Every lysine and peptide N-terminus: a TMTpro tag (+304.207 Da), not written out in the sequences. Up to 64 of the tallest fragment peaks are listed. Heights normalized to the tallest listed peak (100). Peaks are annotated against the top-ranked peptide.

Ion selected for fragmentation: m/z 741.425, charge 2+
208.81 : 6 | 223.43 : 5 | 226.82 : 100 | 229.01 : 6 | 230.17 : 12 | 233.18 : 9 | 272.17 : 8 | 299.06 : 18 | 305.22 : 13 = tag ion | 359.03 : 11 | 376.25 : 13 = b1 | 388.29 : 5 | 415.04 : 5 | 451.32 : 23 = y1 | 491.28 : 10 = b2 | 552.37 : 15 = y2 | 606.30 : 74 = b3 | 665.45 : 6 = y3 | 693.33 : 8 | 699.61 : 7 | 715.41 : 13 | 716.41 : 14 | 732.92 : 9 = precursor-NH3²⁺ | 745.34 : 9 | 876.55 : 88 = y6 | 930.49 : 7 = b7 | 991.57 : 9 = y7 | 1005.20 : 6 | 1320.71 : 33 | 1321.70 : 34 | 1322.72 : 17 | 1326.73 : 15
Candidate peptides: {"ADDPGGLTK": "99%"}
Mods: only the fixed ones
Calculated mass: 1480.8383 Da
Intensity explained: 44%
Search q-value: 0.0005
Observed mass: 1480.835 Da

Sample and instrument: Digestion enzyme: trypsin. Instrument = Orbitrap Fusion Lumos.